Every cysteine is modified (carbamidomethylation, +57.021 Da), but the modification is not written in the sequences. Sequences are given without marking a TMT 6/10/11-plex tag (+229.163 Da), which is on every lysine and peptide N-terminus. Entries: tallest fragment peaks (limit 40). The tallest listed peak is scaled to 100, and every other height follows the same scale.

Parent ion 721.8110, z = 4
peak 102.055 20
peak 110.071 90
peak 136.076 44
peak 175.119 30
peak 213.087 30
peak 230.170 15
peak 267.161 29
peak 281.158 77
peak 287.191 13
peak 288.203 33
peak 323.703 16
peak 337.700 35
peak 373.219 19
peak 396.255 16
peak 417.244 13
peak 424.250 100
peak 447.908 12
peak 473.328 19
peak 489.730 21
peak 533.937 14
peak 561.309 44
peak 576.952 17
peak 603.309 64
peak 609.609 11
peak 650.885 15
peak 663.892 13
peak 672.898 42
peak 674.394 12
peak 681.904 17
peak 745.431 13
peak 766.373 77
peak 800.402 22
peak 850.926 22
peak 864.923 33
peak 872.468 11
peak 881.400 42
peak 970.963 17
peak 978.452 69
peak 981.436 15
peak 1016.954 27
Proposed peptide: GHHLAHY(ph)RAS(ph)EEEPDYGEELR (99%)
Molecular formula: C115[13C]4H177N34[15N]O45P2
Calculated monoisotopic mass: 2883.2218 Da
Precursor mass error: -2.4 ppm
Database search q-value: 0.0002
Protein: Secretogranin-1 (Chgb, O35314)
Residues: 324-344
Protein's organism: Rattus norvegicus
Precursor neutral mass: 2883.215 Da
Annotation:
m/z 424.250: b(2)
m/z 110.071: H immonium
m/z 766.373: y(6)
m/z 281.158: b(3)++
m/z 978.452: y(8)
m/z 603.309: y(5)
m/z 561.309: b(3)
m/z 136.076: Y immonium
m/z 881.400: y(7)
m/z 337.700: b(4)++
m/z 288.203: y(2)
m/z 213.087: internal PD
m/z 175.119: y(1)
m/z 489.730: y(8)++
m/z 102.055: E immonium
m/z 373.219: b(5)++
m/z 396.255: a(2)
m/z 230.170: whole tag
m/z 417.244: y(3)
m/z 745.431: b(5)
m/z 287.191: b(1)
m/z 674.394: b(4)

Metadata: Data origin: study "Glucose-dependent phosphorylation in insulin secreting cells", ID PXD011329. Organism: Rattus norvegicus. Conditions of this sample: strain: INS-1E; material: cell lysate; medium: Krebs-Ringer bicarbonate HEPES buffer; extract: TiO2 phosphopeptide-enriched; multiplexed conditions: high glucose 16.7 mM and low glucose 2.5 mM at 5, 30 and 60 min. The enzyme used for digestion was trypsin. Mass spectrometer: LTQ Orbitrap Elite.